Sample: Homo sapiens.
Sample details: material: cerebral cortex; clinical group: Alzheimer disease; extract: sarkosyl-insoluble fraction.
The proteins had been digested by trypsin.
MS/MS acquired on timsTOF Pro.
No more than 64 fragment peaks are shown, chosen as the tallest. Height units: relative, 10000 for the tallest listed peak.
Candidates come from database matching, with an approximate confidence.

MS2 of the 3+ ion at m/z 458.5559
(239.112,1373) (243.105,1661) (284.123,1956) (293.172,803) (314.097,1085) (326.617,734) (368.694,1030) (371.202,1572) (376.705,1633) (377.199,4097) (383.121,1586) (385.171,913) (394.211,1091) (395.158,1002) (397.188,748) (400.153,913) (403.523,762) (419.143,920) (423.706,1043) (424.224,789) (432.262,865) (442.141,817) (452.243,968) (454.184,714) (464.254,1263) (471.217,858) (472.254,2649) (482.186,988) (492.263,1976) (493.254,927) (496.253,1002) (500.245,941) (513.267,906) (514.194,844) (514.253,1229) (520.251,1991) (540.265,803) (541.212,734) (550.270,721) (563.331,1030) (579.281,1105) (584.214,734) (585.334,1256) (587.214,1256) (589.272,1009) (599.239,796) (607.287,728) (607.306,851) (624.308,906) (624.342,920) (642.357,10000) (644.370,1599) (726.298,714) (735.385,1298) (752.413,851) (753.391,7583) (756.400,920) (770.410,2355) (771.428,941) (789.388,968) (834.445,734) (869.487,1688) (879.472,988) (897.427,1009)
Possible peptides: {"NTDC(+71.04)VQGLTHSK": "99%"}
Chemical formula: C55H92N18O21S
Mass error: +3.9 ppm
Source protein: Sodium/potassium-transporting ATPase subunit alpha-3 (ATP1A3, P13637)
Residues: 46-57
Precursor neutral mass: 1372.646 Da
Peptide ends: one end was not made by the enzyme
What each peak is: int(TH) = 239.112; y5^2 = 293.172; b3-NH3 = 314.097; y3 = 371.202; y7-H2O^2 = 376.705; y7-NH3^2 = 377.199; y4 = 472.254; y9-H2O^2 = 513.267; y5 = 585.334; b5-NH3 = 587.214; y6-H2O = 624.342; y6 = 642.357; y7-H2O = 752.413; y7-NH3 = 753.391; y7 = 770.410; y8 = 869.487